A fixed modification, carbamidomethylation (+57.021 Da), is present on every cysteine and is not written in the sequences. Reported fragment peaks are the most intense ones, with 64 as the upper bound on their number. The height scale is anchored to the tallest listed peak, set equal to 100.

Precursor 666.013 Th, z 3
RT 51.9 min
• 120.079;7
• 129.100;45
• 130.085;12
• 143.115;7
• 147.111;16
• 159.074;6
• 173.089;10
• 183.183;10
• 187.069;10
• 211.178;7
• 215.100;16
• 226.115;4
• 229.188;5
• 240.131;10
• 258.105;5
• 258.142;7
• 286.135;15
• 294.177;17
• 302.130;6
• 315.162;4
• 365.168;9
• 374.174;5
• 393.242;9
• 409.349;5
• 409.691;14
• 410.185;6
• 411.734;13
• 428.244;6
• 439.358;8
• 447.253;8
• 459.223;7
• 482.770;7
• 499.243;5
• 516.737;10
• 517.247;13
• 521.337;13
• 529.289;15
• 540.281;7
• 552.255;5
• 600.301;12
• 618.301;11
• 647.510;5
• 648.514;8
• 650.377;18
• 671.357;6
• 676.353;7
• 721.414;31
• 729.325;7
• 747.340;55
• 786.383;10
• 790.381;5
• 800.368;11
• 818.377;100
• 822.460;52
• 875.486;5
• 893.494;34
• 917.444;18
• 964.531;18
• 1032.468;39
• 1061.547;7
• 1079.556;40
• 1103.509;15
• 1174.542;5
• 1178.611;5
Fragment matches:
- y1-H2O, 129.10
- y1-NH3, 130.09
- y1, 147.11
- y7++, 411.73
- y8++, 447.25
- b11++, 552.26
- b7, 671.36
- b8, 786.38
- y7, 822.46
- y8-H2O, 875.49
- y8, 893.49
- b11, 1103.51
- b12, 1174.54
Peptide call: DITVGGKDSTEAVVKGEYK (toss-up, 60%); or another sequence or form (toss-up, 40%)
Precursor neutral mass: 1995.017 Da

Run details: Organism(s): Arabidopsis thaliana. Proteolysis was carried out with trypsin. These are HCD spectra acquired on Orbitrap Exploris 480.